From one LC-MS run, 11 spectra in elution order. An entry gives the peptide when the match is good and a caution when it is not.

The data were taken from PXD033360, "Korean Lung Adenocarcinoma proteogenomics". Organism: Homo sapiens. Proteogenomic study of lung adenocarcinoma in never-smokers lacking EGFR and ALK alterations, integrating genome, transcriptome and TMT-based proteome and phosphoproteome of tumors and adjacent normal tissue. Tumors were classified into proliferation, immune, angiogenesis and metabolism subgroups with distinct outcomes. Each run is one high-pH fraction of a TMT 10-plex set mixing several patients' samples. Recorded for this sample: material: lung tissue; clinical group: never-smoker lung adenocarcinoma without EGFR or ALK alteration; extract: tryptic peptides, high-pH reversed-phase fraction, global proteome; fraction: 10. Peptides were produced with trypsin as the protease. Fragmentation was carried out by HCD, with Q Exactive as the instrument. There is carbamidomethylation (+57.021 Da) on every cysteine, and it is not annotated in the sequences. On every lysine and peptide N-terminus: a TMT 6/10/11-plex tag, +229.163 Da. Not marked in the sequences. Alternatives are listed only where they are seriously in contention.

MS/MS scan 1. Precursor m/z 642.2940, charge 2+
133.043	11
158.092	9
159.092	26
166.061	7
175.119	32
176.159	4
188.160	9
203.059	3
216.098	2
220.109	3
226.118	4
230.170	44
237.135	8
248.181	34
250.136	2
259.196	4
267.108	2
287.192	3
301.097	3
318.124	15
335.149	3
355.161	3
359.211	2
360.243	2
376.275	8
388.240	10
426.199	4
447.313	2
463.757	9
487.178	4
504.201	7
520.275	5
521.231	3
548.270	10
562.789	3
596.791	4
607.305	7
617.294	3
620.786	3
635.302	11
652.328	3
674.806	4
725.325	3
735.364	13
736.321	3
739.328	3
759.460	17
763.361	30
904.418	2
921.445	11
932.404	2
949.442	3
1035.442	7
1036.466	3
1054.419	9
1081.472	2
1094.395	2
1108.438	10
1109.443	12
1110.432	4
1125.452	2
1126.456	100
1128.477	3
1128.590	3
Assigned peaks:
- 175.12: y1
- 335.15: y2
- 521.23: y3
- 736.32: y5
- 287.19: b1
- 388.24: b2
- 548.27: b3
- 635.30: b4
- 763.36: b5
- 949.44: b6
- 158.09: y1-NH3
- 318.12: y2-NH3
- 504.20: y3-NH3
- 617.29: b4-H2O
- 259.20: a1
- 360.24: a2
- 520.28: a3
- 607.31: a4
- 735.36: a5
- 921.45: a6
- 133.04: Imm-C(cam)
- 159.09: Imm-W
- 230.17: cleaved tag
First choice: GTCSQWCR (almost certain)
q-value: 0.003
Protein: IgGFc-binding protein (FCGBP, Q9Y6R7)
Organism: Homo sapiens
Residues whose order the peaks leave open: none

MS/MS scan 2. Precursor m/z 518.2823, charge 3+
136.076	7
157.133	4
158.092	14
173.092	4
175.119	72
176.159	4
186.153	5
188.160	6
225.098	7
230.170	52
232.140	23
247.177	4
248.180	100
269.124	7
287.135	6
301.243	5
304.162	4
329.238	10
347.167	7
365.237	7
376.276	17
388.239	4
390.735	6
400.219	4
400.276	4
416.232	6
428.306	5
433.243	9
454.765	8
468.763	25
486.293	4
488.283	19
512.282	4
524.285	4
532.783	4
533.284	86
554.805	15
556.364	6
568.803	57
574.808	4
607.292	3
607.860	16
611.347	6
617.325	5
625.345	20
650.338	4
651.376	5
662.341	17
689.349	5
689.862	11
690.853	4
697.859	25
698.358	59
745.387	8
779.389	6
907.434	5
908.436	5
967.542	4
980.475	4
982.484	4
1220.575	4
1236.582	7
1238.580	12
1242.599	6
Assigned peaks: no assignments
First choice: no peptide assigned

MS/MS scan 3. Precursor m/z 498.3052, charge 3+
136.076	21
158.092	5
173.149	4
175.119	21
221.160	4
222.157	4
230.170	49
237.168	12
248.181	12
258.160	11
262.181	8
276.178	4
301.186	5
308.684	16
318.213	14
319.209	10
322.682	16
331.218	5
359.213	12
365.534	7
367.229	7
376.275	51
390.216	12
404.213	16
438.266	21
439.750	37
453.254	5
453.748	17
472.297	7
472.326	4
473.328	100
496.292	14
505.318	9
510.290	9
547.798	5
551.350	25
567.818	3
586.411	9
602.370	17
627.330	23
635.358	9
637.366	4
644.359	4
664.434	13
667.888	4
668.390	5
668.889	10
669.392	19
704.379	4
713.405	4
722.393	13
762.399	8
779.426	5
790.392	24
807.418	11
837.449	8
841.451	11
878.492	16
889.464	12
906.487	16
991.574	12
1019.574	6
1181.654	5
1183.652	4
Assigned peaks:
- 376.28: y1
- 473.33: y2
- 237.17: y2(2+)
- 586.41: y3
- 359.21: b1
- 258.16: b2(2+)
- 644.36: b3
- 322.68: b3(2+)
- 807.42: b4
- 404.21: b4(2+)
- 906.49: b5
- 453.75: b5(2+)
- 1019.57: b6
- 510.29: b6(2+)
- 627.33: b3-NH3
- 790.39: b4-NH3
- 889.46: b5-NH3
- 331.22: a1
- 779.43: a4
- 878.49: a5
- 991.57: a6
- 136.08: Imm-Y
- 230.17: cleaved tag
First choice: EREYVIPK isolated at M+1 (almost certain)
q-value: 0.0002
Protein: Glutamate-rich protein 3 (ERICH3, Q5RHP9)
Organism: Homo sapiens
Residues whose order the peaks leave open: none

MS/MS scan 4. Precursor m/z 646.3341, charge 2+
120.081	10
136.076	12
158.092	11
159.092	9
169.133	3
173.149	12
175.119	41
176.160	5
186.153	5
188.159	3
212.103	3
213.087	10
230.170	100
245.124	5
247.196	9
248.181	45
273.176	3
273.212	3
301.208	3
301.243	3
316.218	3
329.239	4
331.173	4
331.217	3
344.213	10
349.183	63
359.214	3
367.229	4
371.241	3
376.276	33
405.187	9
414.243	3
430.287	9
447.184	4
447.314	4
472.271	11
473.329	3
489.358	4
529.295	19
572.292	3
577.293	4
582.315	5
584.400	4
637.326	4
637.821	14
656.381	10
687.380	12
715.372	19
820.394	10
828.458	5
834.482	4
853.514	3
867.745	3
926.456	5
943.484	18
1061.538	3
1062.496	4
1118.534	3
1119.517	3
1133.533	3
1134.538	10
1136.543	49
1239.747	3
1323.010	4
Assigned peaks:
- 175.12: y1
- 349.18: y3
- 577.29: y5
- 820.39: y7
- 344.21: b1
- 472.27: b2
- 529.30: b3
- 715.37: b4
- 828.46: b5
- 943.48: b6
- 158.09: y1-NH3
- 245.12: y2-NH3
- 331.17: y3-H2O
- 447.18: y4-NH3
- 926.46: b6-NH3
- 316.22: a1
- 687.38: a4
- 637.33: precursor-H2O(2+)
- 637.82: precursor-NH3(2+)
- 159.09: Imm-W
- 230.17: cleaved tag
First choice: NQGWLDSSR (almost certain)
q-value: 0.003
Protein: Fermitin family homolog 2 (FERMT2, Q96AC1)
Organism: Homo sapiens
Residues whose order the peaks leave open: none

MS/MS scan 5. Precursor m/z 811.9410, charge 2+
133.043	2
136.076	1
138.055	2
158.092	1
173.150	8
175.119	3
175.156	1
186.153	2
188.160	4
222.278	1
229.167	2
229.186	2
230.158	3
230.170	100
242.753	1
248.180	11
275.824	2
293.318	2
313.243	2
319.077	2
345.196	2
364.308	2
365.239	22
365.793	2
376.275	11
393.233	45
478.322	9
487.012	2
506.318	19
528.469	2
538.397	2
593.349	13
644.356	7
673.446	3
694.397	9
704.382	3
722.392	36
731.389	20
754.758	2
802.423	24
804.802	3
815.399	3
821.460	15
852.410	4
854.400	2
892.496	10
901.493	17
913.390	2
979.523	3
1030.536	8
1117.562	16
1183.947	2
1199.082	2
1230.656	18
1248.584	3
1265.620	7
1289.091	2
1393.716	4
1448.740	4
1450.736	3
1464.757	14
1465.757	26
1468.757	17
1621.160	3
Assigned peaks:
- 376.28: y1
- 644.36: y4
- 731.39: y5
- 802.42: y6
- 901.49: y7
- 1030.54: y8
- 1117.56: y9
- 1230.66: y10
- 393.23: b1
- 506.32: b2
- 593.35: b3
- 722.39: b4
- 821.46: b5
- 892.50: b6
- 979.52: b7
- 704.38: b4-H2O
- 365.24: a1
- 478.32: a2
- 694.40: a4
- 136.08: Imm-Y
- 230.17: cleaved tag
First choice: YLSEVASGD[Dehydrated]NK (highly likely)
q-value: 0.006
Protein: 14-3-3 protein beta/alpha (YWHAB, P31946)
Organism: Homo sapiens
Residues whose order the peaks leave open: G8-N10

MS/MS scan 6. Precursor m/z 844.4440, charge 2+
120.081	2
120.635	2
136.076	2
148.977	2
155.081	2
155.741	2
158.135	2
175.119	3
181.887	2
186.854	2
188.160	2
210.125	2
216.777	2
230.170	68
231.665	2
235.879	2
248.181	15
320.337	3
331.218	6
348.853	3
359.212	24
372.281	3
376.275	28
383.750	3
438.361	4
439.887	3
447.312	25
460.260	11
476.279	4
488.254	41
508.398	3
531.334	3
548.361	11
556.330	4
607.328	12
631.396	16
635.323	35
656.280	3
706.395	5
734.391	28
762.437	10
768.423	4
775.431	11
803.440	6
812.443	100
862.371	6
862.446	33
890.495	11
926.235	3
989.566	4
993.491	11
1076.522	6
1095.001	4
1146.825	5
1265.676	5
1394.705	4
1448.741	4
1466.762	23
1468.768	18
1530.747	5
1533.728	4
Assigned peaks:
- 376.28: y1
- 447.31: y2
- 548.36: y3
- 359.21: b1
- 488.25: b2
- 635.32: b3
- 734.39: b4
- 862.45: b5
- 993.49: b6
- 531.33: y3-NH3
- 631.40: y4-CH4SO
- 762.44: y5-CH4SO
- 890.50: y6-CH4SO
- 989.57: y7-CH4SO
- 1265.68: y9-CH4SO
- 1076.52: b7-CH4SO
- 331.22: a1
- 460.26: a2
- 607.33: a3
- 706.40: a4
- 812.44: precursor-CH4SO(2+)
- 120.08: Imm-F
- 230.17: cleaved tag
First choice: EEFVQMM[Oxidation]TAK (highly likely); EEFVQM[Oxidation]MTAK (less likely)
Positional isomers that this scan does not fully resolve.
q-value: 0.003
Protein: Calmodulin-1 (CALM1, P0DP23)
Organism: Homo sapiens
Residues whose order the peaks leave open: none

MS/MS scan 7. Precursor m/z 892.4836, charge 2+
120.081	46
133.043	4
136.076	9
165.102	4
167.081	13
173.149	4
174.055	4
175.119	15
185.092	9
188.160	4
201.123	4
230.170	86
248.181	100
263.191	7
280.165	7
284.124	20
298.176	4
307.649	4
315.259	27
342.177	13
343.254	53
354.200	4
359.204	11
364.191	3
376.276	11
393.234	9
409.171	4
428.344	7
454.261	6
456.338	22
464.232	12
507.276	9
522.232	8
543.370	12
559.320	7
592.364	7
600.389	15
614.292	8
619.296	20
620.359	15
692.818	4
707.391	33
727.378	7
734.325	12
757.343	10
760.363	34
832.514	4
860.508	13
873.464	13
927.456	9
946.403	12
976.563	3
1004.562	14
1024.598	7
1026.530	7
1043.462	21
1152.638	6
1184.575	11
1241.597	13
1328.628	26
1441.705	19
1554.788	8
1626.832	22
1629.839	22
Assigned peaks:
- 175.12: y1
- 359.20: y3
- 559.32: y5
- 1184.58: y9
- 1241.60: y10
- 1328.63: y11
- 1441.71: y12
- 343.25: b1
- 456.34: b2
- 543.37: b3
- 600.39: b4
- 860.51: b6
- 342.18: y3-NH3
- 760.36: y6-NH3
- 315.26: a1
- 428.34: a2
- 832.51: a6
- 280.17: SLP-H2O internal
- 298.18: SLP internal
- 120.08: Imm-F
- 136.08: Imm-Y
- 230.17: cleaved tag
First choice: LLSGPYFW[Dioxidation]SLPSR (highly likely)
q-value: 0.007
Protein: Basement membrane-specific heparan sulfate proteoglycan core protein (HSPG2, P98160)
Organism: Homo sapiens
Residues whose order the peaks leave open: P5-Y6, F7-W8, S9-L10, P11-S12

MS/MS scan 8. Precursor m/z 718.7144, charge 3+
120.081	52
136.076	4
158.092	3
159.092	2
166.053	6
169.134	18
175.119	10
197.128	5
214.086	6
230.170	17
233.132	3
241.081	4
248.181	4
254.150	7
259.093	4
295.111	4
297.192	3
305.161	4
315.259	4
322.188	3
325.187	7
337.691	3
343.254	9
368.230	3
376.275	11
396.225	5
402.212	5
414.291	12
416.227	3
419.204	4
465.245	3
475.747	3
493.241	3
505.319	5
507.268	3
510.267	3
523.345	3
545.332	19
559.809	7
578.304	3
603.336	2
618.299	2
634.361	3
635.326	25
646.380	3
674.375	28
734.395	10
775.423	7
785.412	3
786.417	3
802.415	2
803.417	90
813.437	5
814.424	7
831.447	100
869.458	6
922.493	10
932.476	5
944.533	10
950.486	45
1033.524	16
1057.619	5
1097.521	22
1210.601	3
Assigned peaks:
- 175.12: y1
- 322.19: y2
- 507.27: y4
- 578.30: y5
- 635.33: y6
- 734.40: y7
- 831.45: y8
- 416.23: y8(2+)
- 944.53: y9
- 1057.62: y10
- 343.25: b1
- 414.29: b2
- 545.33: b3
- 674.38: b4
- 803.42: b5
- 950.49: b6
- 1097.52: b7
- 1210.60: b8
- 158.09: y1-NH3
- 305.16: y2-NH3
- 419.20: y3-NH3
- 618.30: y6-NH3
- 814.42: y8-NH3
- 785.41: b5-H2O
- 932.48: b6-H2O
- 1033.52: b7-CH4SO
- 315.26: a1
- 646.38: a4
- 775.42: a5
- 922.49: a6
- 169.13: PV-CO internal
- 197.13: PV internal
- 241.08: Q[Deamidated]E-H2O internal
- 254.15: PVG internal
- 259.09: Q[Deamidated]E internal
- 295.11: FM[Oxidation] internal
- 325.19: PVGA internal
- 396.23: PVGAA internal
- 510.27: PVGAAN internal
- 120.08: Imm-F
- 230.17: cleaved tag
First choice: LAMQ[Deamidated]EFM[Oxidation]ILPVGAANFR (almost certain)
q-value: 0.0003
Protein: Alpha-enolase (ENO1, P06733)
Organism: Homo sapiens
Residues whose order the peaks leave open: A14-N15

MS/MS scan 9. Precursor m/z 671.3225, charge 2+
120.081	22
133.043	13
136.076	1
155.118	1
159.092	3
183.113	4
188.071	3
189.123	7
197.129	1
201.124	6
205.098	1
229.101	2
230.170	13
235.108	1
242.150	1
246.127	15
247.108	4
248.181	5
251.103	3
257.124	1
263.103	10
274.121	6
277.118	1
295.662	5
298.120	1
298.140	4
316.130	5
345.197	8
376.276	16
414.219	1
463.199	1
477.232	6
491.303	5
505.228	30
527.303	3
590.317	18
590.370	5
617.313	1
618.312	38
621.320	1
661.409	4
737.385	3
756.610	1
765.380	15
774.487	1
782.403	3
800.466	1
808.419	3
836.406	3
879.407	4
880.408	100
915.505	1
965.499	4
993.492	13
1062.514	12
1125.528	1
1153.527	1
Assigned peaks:
- 189.12: y2
- 345.20: b1
- 505.23: b2
- 618.31: b3
- 765.38: b4
- 880.41: b5
- 993.49: b6
- 1153.53: b7
- 477.23: a2
- 590.32: a3
- 737.39: a4
- 965.50: a6
- 1125.53: a7
- 235.11: FD-CO internal
- 246.13: CI-CO internal
- 263.10: FD internal
- 274.12: CI internal
- 120.08: Imm-F
- 133.04: Imm-C(cam)
- 230.17: cleaved tag
First choice: DCIFDLCLG (almost certain)
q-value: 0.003
Protein: IgGFc-binding protein (FCGBP, Q9Y6R7)
Organism: Homo sapiens
Residues whose order the peaks leave open: L8-G9

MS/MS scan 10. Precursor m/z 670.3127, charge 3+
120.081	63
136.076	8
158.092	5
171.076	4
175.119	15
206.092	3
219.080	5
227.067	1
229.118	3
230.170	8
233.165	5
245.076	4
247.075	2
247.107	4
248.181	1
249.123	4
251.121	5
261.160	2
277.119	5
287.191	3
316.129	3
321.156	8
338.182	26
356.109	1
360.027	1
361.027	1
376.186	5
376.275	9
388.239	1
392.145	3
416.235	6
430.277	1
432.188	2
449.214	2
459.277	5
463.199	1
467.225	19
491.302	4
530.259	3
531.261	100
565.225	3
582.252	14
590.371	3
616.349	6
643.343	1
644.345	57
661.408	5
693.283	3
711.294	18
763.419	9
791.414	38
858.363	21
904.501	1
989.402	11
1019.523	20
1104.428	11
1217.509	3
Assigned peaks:
- 175.12: y1
- 338.18: y2
- 467.23: y3
- 582.25: y4
- 711.29: y5
- 858.36: y6
- 989.40: y7
- 1104.43: y8
- 1217.51: y9
- 287.19: b1
- 416.24: b2
- 531.26: b3
- 644.35: b4
- 791.41: b5
- 904.50: b6
- 1019.52: b7
- 158.09: y1-NH3
- 321.16: y2-NH3
- 449.21: y3-H2O
- 565.23: y4-NH3
- 693.28: y5-H2O
- 388.24: a2
- 616.35: a4
- 763.42: a5
- 219.08: DM-CO internal
- 227.07: ED-H2O internal
- 229.12: DI internal
- 233.17: IF-CO internal
- 245.08: ED internal
- 247.08: DM internal
- 249.12: FE-CO internal
- 261.16: IF internal
- 277.12: FE internal
- 376.19: DIF internal
- 392.15: FED internal
- 120.08: Imm-F
- 136.08: Imm-Y
- 230.17: cleaved tag
First choice: GEDIFLDMFEDEYR isolated at M+1 (almost certain)
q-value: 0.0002
Protein: Protein CLEC16A (CLEC16A, Q2KHT3)
Organism: Homo sapiens
Residues whose order the peaks leave open: none

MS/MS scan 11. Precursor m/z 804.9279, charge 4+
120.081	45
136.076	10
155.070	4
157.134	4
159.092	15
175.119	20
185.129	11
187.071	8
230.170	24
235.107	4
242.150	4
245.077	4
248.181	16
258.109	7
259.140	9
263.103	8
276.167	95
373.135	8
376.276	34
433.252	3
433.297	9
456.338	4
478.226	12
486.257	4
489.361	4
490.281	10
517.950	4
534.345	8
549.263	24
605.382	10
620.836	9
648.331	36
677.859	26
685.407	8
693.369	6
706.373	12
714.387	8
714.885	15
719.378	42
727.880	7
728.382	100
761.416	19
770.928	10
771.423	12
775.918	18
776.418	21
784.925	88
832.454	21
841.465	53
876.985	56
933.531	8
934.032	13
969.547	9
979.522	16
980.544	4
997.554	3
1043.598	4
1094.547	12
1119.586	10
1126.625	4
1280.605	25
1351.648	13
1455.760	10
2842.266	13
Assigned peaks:
- 175.12: y1
- 276.17: y2
- 478.23: y4
- 549.26: y5
- 648.33: y6
- 761.42: y7
- 832.45: y8
- 979.52: y9
- 1094.55: y10
- 1280.61: y12
- 1351.65: y13
- 490.28: b6(2+)
- 1126.63: b7
- 620.84: b8(2+)
- 677.86: b10(2+)
- 1455.76: b11
- 728.38: b11(2+)
- 784.93: b12(2+)
- 841.47: b13(2+)
- 876.99: b14(2+)
- 933.53: b15(2+)
- 997.55: b17(2+)
- 1119.59: b19(2+)
- 259.14: y2-NH3
- 719.38: b11-H2O(2+)
- 775.92: b12-H2O(2+)
- 776.42: b12-NH3(2+)
- 157.13: LA-CO internal
- 185.13: LA internal
- 187.07: GE internal
- 235.11: FS internal
- 242.15: IAG internal
- 245.08: ED internal
- 258.11: AGE internal
- 263.10: DF internal
- 373.14: AGED internal
- 120.08: Imm-F
- 136.08: Imm-Y
- 230.17: cleaved tag
- 934.03: b15(2+) iso1
First choice: RFSPYVFNGGTILAIAGEDFAIVASDTR (almost certain)
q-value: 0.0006
Protein: Proteasome subunit beta type-1 (PSMB1, P20618)
Organism: Homo sapiens
Residues whose order the peaks leave open: R1-V6, S25-D26